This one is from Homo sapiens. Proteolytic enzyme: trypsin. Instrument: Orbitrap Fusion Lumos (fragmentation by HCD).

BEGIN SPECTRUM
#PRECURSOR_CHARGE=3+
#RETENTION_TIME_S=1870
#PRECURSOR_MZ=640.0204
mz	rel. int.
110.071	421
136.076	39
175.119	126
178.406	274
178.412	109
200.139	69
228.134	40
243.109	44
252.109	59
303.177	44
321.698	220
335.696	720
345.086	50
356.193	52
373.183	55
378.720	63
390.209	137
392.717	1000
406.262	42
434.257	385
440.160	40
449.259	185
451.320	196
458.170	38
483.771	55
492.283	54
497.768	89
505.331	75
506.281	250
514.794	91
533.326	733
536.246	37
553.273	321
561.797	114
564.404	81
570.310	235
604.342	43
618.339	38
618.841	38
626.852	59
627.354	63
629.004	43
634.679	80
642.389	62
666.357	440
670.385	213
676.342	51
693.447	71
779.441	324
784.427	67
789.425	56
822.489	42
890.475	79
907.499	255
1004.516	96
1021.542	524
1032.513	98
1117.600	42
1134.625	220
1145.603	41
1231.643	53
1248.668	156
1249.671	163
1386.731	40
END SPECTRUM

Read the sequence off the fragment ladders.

The precursor at m/z 640.0204, charge 3+, has a neutral mass of 1917.039 Da.

From a start of water plus a proton (19.018), the y ions read from the C-terminal end:
y1 175.119: +156.101 = R
y2 303.177: +128.058 = Q
y3 390.209: +87.032 = S
y4 553.273: +163.064 = Y
y5 666.357: +113.084 = L/I
y6 779.441: +113.084 = L/I
y7 907.499: +128.058 = Q
y8 1021.542: +114.043 = N
y9 1134.625: +113.083 = L/I
y10 1248.668: +114.043 = N
Spacing between the final y ion and MH+: 669.38 = an unassigned stretch

Beginning at a proton (1.007), read the b ions from the N-terminus:
b1 434.257: +433.250 = E with the terminal +304.21
b2 533.326: +99.069 = V
b3 670.385: +137.059 = H
b4 784.427: +114.042 = N

Match: (tmtpro)-EVHNLNQLLYSQR, calculated mass 1917.039 Da. These steps cannot tell L from I.

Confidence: very high
Peak assignments: y1 (175.119); y2 (303.177); y3 (390.209); y4 (553.273); y5 (666.357); y6 (779.441); y7 (907.499); y8 (1021.542); y9 (1134.625); y10 (1248.668); b1 (434.257); b2 (533.326); b3 (670.385); b3^2+ (335.696); b4 (784.427); b4^2+ (392.717); b5^2+ (449.259); b6^2+ (506.281); b7^2+ (570.310); b8^2+ (626.852); y3-17 (373.183); y4-17 (536.246); y7-17 (890.475); y8-17 (1004.516); y9-17 (1117.600); y10-17 (1231.643); b6-17^2+ (497.768); b7-17^2+ (561.797); b8-17^2+ (618.339); a1 (406.262); a2 (505.331); a3 (642.389); internal NL-28 (200.139); internal NL (228.134); internal NQ (243.109); internal HN (252.109); internal LNQ (356.193); Imm-H (110.071); Imm-Y (136.076); b8-17^2+ iso1 (618.841); b8^2+ iso1 (627.354); y10 iso1 (1249.671)